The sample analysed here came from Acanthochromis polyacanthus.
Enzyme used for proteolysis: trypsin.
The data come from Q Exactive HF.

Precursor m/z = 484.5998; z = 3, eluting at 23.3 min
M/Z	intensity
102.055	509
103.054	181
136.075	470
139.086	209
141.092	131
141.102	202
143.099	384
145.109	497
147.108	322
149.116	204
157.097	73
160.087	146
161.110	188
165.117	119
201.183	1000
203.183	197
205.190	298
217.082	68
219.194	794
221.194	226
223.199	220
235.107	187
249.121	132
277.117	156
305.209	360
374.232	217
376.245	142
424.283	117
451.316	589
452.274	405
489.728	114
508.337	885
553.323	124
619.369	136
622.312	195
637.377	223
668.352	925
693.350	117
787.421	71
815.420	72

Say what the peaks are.
* 451.32 = y1+
* 508.34 = y2+
* 637.38 = y3+
* 452.27 = b1+
* 553.32 = b2+
* 668.35 = b3+
* 815.42 = b4+
* 619.37 = y3-H2O+
* 424.28 = a1+
* 787.42 = a4+
* 102.06 = immonium E
* 305.21 = tag ion

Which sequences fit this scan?
[iTRAQ8plex]-FTDFEGK[iTRAQ8plex] [highly likely]

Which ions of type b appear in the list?
b1, b2, b3 and b4.

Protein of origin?
Solute carrier family 38 member 3a (A0A3Q1EIZ0), residues 86 to 92; it is shared, with other genes numbering 3.

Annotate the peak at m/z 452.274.
The m/z 452.274 peak is b1+, meaning the first residue (F), charge 1+.

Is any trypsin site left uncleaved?
None were missed.